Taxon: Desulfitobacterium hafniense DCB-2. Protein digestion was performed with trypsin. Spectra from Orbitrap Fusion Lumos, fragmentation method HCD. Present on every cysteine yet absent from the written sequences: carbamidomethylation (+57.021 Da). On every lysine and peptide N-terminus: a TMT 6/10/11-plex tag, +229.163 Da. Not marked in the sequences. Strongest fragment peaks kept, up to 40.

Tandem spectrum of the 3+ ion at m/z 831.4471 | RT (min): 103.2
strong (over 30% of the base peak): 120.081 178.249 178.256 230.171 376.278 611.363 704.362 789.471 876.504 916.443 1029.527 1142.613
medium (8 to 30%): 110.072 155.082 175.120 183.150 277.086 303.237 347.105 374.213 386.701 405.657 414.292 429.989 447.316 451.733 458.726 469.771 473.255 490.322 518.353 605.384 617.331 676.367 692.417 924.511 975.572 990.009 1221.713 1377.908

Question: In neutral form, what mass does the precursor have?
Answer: 2491.319 Da, the result of (m/z minus 1.00728) times 3.

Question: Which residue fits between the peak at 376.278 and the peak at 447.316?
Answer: Gap: 71.038 | Match: alanine (A) | Residue mass: 71.037

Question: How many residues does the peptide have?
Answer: Residue count: 20.

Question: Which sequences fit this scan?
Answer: GCLGSPDLIM[+15.9949]EVVSPSSAAK - 0.99

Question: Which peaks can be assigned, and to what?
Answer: [(230.17, "cleaved tag"), (277.09, "int M[+15.9949]E"), (374.21, "int LIM[+15.9949]"), (376.28, "y_1"), (447.32, "y_2"), (518.35, "y_3"), (605.38, "y_4"), (617.33, "b_4"), (676.37, "a_5"), (692.42, "y_5"), (704.36, "b_5"), (789.47, "y_6"), (876.50, "y_7"), (916.44, "b_7"), (975.57, "y_8"), (1029.53, "b_8"), (1142.61, "b_9")]